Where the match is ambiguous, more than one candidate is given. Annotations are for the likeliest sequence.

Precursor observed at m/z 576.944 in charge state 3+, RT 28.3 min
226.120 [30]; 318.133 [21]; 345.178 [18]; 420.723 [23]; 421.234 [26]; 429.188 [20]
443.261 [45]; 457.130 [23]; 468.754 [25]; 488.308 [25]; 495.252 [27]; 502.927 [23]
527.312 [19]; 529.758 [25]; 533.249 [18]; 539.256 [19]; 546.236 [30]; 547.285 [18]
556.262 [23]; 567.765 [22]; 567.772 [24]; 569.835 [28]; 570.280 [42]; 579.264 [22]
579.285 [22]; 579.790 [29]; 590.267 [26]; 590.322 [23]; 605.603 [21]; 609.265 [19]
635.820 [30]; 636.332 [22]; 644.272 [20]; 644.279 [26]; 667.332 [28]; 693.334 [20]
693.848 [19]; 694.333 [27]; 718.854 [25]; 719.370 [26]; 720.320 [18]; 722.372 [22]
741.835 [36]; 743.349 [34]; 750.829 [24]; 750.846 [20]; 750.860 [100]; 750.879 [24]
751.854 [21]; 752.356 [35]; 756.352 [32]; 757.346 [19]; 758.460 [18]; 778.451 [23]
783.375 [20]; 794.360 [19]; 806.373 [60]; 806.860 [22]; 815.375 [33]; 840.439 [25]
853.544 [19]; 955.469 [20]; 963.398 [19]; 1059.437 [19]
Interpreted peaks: 226.120 is int PAG, 420.723 is y8++, 443.261 is y5, 547.285 is y11-CH4SO++, 570.280 is y11-H2O++, 579.285 is y11++, 579.790 is y11++ isotope, 635.820 is y12++, 693.334 is y13++, 718.854 is y14-CH4SO++, 750.860 is y14++, 783.375 is y15-CH4SO++, 806.373 is y15-H2O++, 806.860 is y15-NH3++, 815.375 is y15++, 840.439 is y8, 955.469 is y9
Peptide call: VEDDITTDHIM(ox)PAGAK, 99%
Modifications: oxidation on M11
Elemental formula: C72H117N19O28S
Bonds covered: 8 of 15
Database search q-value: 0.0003
Source protein: 3-isopropylmalate dehydratase large subunit (NEF87_000074, A0ABY6HMI2)
Organism: Candidatus Lokiarchaeum
Precursor neutral mass: 1727.810 Da
Residues the ladder does not order: H9-M11, P12-K16

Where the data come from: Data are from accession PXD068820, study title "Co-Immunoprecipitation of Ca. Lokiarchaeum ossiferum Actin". The sample derives from Candidatus Lokiarchaeum ossiferum. Conditions of this sample: material: formaldehyde-crosslinked cell lysate; treatment: IgG beads (control); extract: immunoprecipitation, on-bead digest. Peptides were generated by digestion with trypsin. Spectra from timsTOF HT.